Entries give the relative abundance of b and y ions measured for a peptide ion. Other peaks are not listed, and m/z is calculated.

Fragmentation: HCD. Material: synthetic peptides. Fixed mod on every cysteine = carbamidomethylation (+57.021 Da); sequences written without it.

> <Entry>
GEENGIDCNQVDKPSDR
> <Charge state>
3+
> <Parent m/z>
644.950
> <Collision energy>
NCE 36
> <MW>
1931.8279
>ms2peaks
175.119=25 y1,187.071=42 b2,290.146=2 y2,301.666=2 y5^2,316.114=5 b3,377.178=6 y3,408.714=2 y7^2,472.743=3 y8^2,
474.231=100 y4,487.178=2 b5,529.765=8 y9^2,602.326=62 y5,609.780=27 y10^2,667.294=52 y11^2,717.353=39 y6,723.836=7 y12^2,
752.346=17 y13^2,809.368=5 y14^2,816.421=24 y7,873.889=2 y15^2,944.480=11 y8,1058.522=10 y9,1218.553=4 y10,1333.580=9 y11

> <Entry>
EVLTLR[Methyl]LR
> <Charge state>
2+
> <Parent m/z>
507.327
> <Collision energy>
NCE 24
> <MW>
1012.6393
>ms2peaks
175.119=52 y1,229.118=31 b2,342.202=8 b3,393.271=15 y6^2,442.806=100 y7^2,785.536=15 y6,839.535=41 b7

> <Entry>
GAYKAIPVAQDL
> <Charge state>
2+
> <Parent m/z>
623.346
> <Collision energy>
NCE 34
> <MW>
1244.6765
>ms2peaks
129.066=5 b2,132.102=35 y1,247.129=43 y2,292.129=9 b3,351.203=43 b7^2,375.187=14 y3,400.737=2 b8^2,420.224=16 b4,
436.255=3 b9^2,446.225=9 y4,491.261=65 b5,545.293=3 y5,557.798=1 b11^2,559.316=6 y10^2,604.345=100 b6,642.346=31 y6,
701.398=6 b7,755.430=2 y7,800.466=41 b8,871.504=19 b9,954.562=1 y9,999.562=3 b10,1114.589=2 b11

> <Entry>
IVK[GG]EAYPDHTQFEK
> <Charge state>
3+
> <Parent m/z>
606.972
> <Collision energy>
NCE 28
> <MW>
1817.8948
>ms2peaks
147.113=7 y1,213.160=18 b2,276.155=3 y2,395.198=8 y6^2,423.224=3 y3,455.298=9 b3,501.238=24 y8^2,551.282=2 y4,
582.770=11 y9^2,584.340=2 b4,618.288=8 y10^2,652.330=9 y5,655.377=5 b5,682.810=22 y11^2,772.381=2 b12^2,789.389=8 y6,
803.878=100 y12^2,818.441=7 b6,836.902=3 b13^2,853.413=33 y13^2,904.416=4 y7,1001.469=37 y8,1164.532=6 y9,1235.569=9 y10,
1364.612=5 y11

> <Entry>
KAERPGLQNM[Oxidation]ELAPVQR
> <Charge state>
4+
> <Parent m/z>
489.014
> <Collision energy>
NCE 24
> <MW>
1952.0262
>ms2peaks
175.119=2 y1,250.153=42 y4^2,285.672=7 y5^2,303.178=4 y2,332.186=1 b9^3,381.198=17 b10^3,402.246=4 y3,424.212=30 b11^3,
440.754=3 b8^2,461.906=5 b12^3,480.253=3 y8^2,485.586=1 b13^3,497.775=16 b9^2,499.299=92 y4,570.336=35 y5,571.293=15 b10^2,
608.984=1 y16^3,635.814=100 b11^2,683.420=8 y6,692.356=36 b12^2,727.875=19 b13^2,812.462=2 y7

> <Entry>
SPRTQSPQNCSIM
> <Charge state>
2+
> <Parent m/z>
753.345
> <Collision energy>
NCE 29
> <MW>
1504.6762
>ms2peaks
150.058=14 y1,263.142=29 y2,341.193=17 b3,441.725=26 b8^2,498.746=49 b9^2,510.205=15 y4,570.299=31 b5,578.762=51 b10^2,
622.278=39 b11^2,657.331=100 b6,661.303=13 y11^2,678.820=29 b12^2,849.359=39 y7,882.443=45 b8,936.391=13 y8,996.486=44 b9,
1156.516=25 b10,1243.548=53 b11

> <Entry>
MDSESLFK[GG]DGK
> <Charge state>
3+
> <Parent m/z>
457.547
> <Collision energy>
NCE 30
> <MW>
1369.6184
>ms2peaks
147.113=9 y1,204.134=39 y2,247.075=21 b2,281.153=1 y4^2,319.161=49 y3,334.107=9 b3,354.687=12 y5^2,411.229=2 y6^2,
454.745=2 y7^2,463.149=6 b4,550.181=12 b5,561.299=84 y4,562.783=1 y9^2,620.296=3 y10^2,663.265=2 b6,708.367=100 y5,
821.452=16 y6,908.484=32 y7,1037.526=4 y8

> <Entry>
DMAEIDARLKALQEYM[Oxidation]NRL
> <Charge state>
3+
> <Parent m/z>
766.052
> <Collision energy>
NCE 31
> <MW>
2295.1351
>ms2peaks
132.102=7 y1,247.075=85 b2,318.112=52 b3,402.246=7 y3,447.154=41 b4,560.238=7 b5,607.814=22 b11^2,712.345=22 y5,
792.906=7 b14^2,811.446=48 y13^2,841.387=33 y6,868.959=56 y14^2,925.501=63 y15^2,969.446=26 y7,990.023=63 y16^2,1015.488=7 b9,
1025.541=100 y17^2,1082.530=11 y8,1143.583=7 b10,1153.567=7 y9

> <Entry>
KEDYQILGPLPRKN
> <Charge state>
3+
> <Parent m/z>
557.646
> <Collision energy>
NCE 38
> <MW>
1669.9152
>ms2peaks
257.658=2 y4^2,258.145=6 b2,261.156=2 y2,314.200=8 y5^2,332.650=10 b5^2,362.727=4 y6^2,373.172=12 b3,389.193=3 b6^2,
391.238=3 y7^2,447.780=14 y8^2,504.322=4 y9^2,514.310=16 y4,536.235=21 b4,627.394=100 y5,649.883=3 y11^2,664.294=37 b5,
707.396=6 y12^2,724.446=9 y6,771.917=2 y13^2,777.378=3 b6,781.468=10 y7,894.552=66 y8,1007.636=17 y9,1135.695=2 y10

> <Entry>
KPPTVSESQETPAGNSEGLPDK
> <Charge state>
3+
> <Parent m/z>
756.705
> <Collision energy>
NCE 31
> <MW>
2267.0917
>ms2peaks
147.113=7 y1,226.155=8 b2,262.140=6 y2,359.193=53 y3,413.719=3 b8^2,424.255=2 b4,472.277=2 y4,477.748=4 b9^2,
523.324=9 b5,529.298=10 y5,542.269=8 b10^2,542.767=74 y11^2,592.793=8 b11^2,593.291=15 y12^2,610.356=3 b6,641.320=3 b12^2,
658.341=5 y6,739.398=12 b7,745.373=9 y7,826.430=13 b8,859.416=8 y8,916.437=28 y9,954.489=16 b9,955.461=11 b19^2,
987.474=18 y10,1061.500=1 b21^2,1083.532=20 b10,1084.527=100 y11,1184.579=30 b11,1185.575=22 y12,1314.617=2 y13

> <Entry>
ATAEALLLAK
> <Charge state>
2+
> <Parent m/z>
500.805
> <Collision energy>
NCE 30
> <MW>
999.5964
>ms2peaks
147.113=12 y1,173.092=69 b2,218.150=12 y2,244.129=4 b3,331.234=18 y3,373.172=6 b4,444.318=8 y4,465.287=5 y9^2,
557.293=4 b6,557.402=20 y5,628.439=49 y6,757.482=63 y7,828.519=100 y8,854.498=5 b9,929.567=6 y9

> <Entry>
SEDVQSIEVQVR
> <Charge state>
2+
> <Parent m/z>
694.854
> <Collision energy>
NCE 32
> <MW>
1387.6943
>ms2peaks
175.119=11 y1,217.082=33 b2,274.187=6 y2,332.109=100 b3,402.246=16 y3,431.177=14 b4,479.769=1 y8^2,501.314=22 y4,
559.236=3 b5,630.357=45 y5,646.268=2 b6,743.441=29 y6,830.473=95 y7,958.532=76 y8,1057.600=11 y9,1172.627=15 y10

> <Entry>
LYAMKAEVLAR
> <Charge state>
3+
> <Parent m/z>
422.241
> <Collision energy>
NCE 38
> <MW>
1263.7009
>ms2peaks
175.119=24 y1,246.156=8 y2,277.155=5 b2,348.192=2 b3,359.240=13 y3,393.745=16 y7^2,458.309=26 y4,494.784=2 y9^2,
587.351=34 y5,658.388=100 y6,786.483=40 y7,917.524=11 y8,988.561=3 y9

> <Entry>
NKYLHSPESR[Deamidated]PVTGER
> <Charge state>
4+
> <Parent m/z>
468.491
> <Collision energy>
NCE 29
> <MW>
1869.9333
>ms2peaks
136.074=2 immonium Y,175.119=8 y1,231.619=7 y4^2,243.145=3 b2,304.162=2 y2,328.679=4 b5^2,329.680=17 y6^2,361.183=26 y3,
372.195=3 b6^2,406.208=2 b3,462.231=100 y4,485.243=8 b8^2,528.759=15 b9^2,561.299=11 y5,586.304=6 y15^3,607.302=5 b10^2,
656.352=5 b5,658.352=25 y6,743.383=5 b6,969.479=2 b8,1056.511=2 b9